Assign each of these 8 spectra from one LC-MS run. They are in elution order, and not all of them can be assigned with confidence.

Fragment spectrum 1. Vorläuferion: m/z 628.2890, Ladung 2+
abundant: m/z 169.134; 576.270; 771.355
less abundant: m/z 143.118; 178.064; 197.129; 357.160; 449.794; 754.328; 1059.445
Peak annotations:
y6: 771.355
y8: 1059.445
b2: 197.129
b3: 357.160
y6-NH3: 754.328
a2: 169.134
Match: PVC[Carbamidomethyl]QPPC[Carbamidomethyl]QNR
Assignment confidence: 85%
Elemental formula: C50H82N18O16S2; Calculated monoisotopic mass: 1254.5598 Da; Share of listed intensity explained: 62%; Bonds covered: 3 of 9; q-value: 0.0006; Residues whose order the peaks leave open: P1-V2, P5-R10

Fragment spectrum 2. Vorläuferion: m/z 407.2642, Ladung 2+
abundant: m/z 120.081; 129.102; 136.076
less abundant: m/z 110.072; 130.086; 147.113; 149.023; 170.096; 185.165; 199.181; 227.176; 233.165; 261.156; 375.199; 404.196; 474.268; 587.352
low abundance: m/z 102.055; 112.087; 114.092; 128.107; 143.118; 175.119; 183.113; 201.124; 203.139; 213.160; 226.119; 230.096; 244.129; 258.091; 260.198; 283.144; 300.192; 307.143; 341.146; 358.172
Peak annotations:
y1: 147.113
y2: 261.156
y3: 375.199
y4: 474.268
y5: 587.352
b2: 227.176
y1-H2O: 129.102
y1-NH3: 130.086
y2-NH3: 244.129
y3-NH3: 358.172
a2: 199.181
Match: LILVNNK
Assignment confidence: 99%
Elemental formula: C37H68N10O10; Calculated monoisotopic mass: 812.5120 Da; Share of listed intensity explained: 48%; Bonds covered: 5 of 6; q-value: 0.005; Termini: one end was not made by the enzyme; Residues whose order the peaks leave open: none

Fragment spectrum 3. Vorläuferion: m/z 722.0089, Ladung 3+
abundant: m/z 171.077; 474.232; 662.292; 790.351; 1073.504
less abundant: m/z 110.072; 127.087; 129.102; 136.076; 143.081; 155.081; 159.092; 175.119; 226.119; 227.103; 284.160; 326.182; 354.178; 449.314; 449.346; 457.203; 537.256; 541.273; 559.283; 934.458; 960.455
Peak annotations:
y1: 175.119
y4: 474.232
y6: 662.292
y7: 790.351
y9: 960.455
y10: 1073.504
y10++: 537.256
b2: 155.081
b3: 226.119
b5: 354.178
y4-NH3: 457.203
a2: 127.087
a5: 326.182
internal AA: 143.081
internal P[Oxidation]G: 171.077
internal P[Oxidation]GL: 284.160
Match: GPAGAP[Oxidation]GPP[Oxidation]GAAGTP[Oxidation]GLQGMP[Oxidation]GER
Assignment confidence: 35%

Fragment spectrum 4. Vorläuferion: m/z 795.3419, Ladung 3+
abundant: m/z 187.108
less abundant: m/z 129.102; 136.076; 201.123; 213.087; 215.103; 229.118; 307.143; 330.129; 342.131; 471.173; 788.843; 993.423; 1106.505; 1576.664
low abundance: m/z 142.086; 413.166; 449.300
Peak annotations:
y2: 307.143
y8: 993.423
y9: 1106.505
y13: 1576.664
y13++: 788.843
b2: 215.103
b3: 330.129
y1-H2O: 129.102
a2: 187.108
internal DI-CO: 201.123
internal PD: 213.087
internal DI: 229.118
internal PDE: 342.131
internal PDEE: 471.173
imm(Y): 136.076
Match: DVDIDSYPDEELPC[Carbamidomethyl]SARN[Deamidated]C[Carbamidomethyl]K
Assignment confidence: 90%
Elemental formula: C97H150N26O40S2; Calculated monoisotopic mass: 2382.9944 Da; Share of listed intensity explained: 95%; Bonds covered: 6 of 19; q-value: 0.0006; Residues whose order the peaks leave open: D1-V2, I4-Y7, P8-E11, P13-N18, C19-K20

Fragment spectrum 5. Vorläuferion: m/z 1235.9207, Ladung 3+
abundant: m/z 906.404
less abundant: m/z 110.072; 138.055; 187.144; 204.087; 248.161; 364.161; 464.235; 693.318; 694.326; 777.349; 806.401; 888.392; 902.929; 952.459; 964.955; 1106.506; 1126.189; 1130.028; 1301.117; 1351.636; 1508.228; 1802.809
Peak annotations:
y2: 248.161
y4: 464.235
y6: 694.326
y8: 906.404
y17: 1802.809
y31+++: 1126.189
b6: 693.318
b7: 806.401
b10: 1106.506
b16++: 902.929
b17++: 952.459
y8-H2O: 888.392
a2: 187.144
internal PEH: 364.161
imm(H): 110.072
Match: TLDPEHLGQN[Deamidated]GVQREEVPAADLSDQVPDTESETK
Assignment confidence: 85%
Elemental formula: C154H245N43O63; Calculated monoisotopic mass: 3704.7289 Da; Share of listed intensity explained: 69%; Bonds covered: 10 of 33; Residues whose order the peaks leave open: T1-D3, P4-H6, G8-N10, G11-E16, P18-V26, P27-D28, T29-E30, S31-E32, T33-K34

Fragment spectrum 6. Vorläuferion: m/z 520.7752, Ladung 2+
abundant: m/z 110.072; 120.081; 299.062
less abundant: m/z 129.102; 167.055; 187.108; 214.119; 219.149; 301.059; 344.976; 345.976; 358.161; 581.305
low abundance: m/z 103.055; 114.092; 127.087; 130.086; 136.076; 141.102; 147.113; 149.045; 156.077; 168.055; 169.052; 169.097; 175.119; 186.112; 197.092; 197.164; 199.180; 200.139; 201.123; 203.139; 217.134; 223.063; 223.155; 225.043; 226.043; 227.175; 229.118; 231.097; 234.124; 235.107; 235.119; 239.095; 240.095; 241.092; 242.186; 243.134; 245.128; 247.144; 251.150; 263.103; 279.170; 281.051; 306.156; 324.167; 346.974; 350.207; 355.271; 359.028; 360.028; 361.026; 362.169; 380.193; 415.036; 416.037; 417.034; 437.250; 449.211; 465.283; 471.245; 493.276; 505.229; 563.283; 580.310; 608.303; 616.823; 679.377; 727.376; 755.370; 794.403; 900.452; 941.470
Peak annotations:
y2: 187.108
y3: 324.167
y4: 437.250
y6: 679.377
y7: 794.403
y8: 941.470
y8++: 471.245
b2: 247.144
b3: 362.169
y2-H2O: 169.097
y3-H2O: 306.156
a2: 219.149
internal DLE: 358.161
internal ELH: 380.193
internal LELH: 493.276
internal FDLE: 505.229
imm(H): 110.072
imm(F): 120.081
Match: VFDLELHPA
Assignment confidence: 70%

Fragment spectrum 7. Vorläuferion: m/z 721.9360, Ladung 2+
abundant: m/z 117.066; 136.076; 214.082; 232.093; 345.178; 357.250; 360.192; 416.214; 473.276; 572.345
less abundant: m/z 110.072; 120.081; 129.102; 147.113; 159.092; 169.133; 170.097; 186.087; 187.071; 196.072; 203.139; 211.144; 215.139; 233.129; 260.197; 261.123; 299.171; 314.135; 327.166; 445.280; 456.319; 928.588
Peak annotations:
y1: 147.113
y2: 260.197
y3: 357.250
y4: 456.319
y8: 928.588
b2: 232.093
b3: 345.178
b4: 416.214
y1-H2O: 129.102
b2-H2O: 214.082
b3-H2O: 327.166
a1: 117.066
internal PL: 211.144
internal PY-CO: 233.129
internal PY: 261.123
internal VPY: 360.192
internal PYVI: 473.276
internal PYVIV: 572.345
imm(Y): 136.076
Match: [Carbamidomethyl]-SSLAVPYVIVPLK
Assignment confidence: 75%

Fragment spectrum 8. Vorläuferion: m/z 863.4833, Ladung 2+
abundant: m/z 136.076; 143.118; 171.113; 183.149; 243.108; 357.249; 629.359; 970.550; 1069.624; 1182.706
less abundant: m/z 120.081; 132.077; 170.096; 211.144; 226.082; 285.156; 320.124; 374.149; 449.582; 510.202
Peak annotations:
y3: 357.249
y6: 629.359
y9: 970.550
y10: 1069.624
y11: 1182.706
b2: 171.113
b3: 285.156
a2: 143.118
internal PL-CO: 183.149
internal PL: 211.144
internal NQ: 243.108
internal NQM: 374.149
Match: GLNQMIVVELGTNPLK
Assignment confidence: 90%
Elemental formula: C76H132N20O23S; Calculated monoisotopic mass: 1724.9495 Da; Share of listed intensity explained: 70%; Bonds covered: 7 of 15; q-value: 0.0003; Termini: one end was not made by the enzyme; Residues whose order the peaks leave open: G1-L2, Q4-M5, V8-L10, G11-N13, P14-K16

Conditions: Source organism: Equus caballus. Synovial fluid treated with hyaluronidase and filtered; native or ProteoMiner-depleted; trypsin (plus Lys-C for depleted) digestion; nanoLC Q Exactive, 60, 90 or 120 min gradients. Experimental condition: material: synovial fluid; extract: ProteoMiner depleted. Enzyme used for proteolysis: trypsin. Acquired on Q Exactive.